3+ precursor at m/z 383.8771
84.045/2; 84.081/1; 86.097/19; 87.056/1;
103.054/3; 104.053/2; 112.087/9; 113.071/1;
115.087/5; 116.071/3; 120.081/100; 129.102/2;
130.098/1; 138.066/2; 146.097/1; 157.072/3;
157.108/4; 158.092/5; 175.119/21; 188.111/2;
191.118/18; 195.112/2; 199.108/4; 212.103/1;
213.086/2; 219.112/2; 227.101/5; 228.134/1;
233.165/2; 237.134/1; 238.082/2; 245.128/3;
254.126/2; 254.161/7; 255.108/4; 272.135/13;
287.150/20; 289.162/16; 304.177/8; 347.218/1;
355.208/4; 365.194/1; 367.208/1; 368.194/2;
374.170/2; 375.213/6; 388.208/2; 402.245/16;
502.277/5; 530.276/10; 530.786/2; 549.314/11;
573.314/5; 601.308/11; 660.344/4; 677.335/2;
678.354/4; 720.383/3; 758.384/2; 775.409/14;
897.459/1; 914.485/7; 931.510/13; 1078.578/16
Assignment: AFRPEFLNR (firm)
Modifications: none | Chemical formula: C53H80N16O13 | Monoisotopic mass: 1148.6091 Da | Mass error: +0.3 ppm | Backbone bonds with an ion: 8 of 8 | From protein: Negative regulator of genetic competence ClpC/MecB (clpC, A0A0B6AUG9) | Position in protein: 697-705 | Protein's organism: Priestia megaterium | Observed mass: 1148.609 Da
Peak annotations: immonium E-H2O (84.045); immonium L/I (86.097); immonium N (87.056); immonium R-NH3 (112.087); immonium F (120.081); y1-H2O (157.108); y1-NH3 (158.092); y1 (175.119); b3++ (188.111); a2 (191.118); int(PE-CO) (199.108); b2 (219.112); int(PE) (227.101); int(LN) (228.134); int(RP) (254.161); y2-NH3 (272.135); y2 (289.162); int(FR) (304.177); a3 (347.218); int(PEF) (374.170); b3 (375.213); y6++ (388.208); y3 (402.245); y8-H2O++ (530.786); y4 (549.314); a5 (573.314); b5 (601.308); y5-H2O (660.344); y5 (678.354); y6-NH3 (758.384); y6 (775.409); y7-NH3 (914.485); y7 (931.510); y8 (1078.578)

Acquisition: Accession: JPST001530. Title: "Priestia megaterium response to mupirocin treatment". The sample was prepared from Priestia megaterium NBRC 15308 = ATCC 14581. The study examines the expression of two isoleucyl-tRNA synthetase genes (ileS1, constitutive; ileS2, stress-induced and conferring mupirocin resistance) in Priestia megaterium. Cells were grown under control conditions and with mupirocin, and their proteomes were analysed. Experimental condition: strain: NBRC 15308 (ATCC 14581). Digestion enzyme: trypsin. The mass spectrometer was Q Exactive.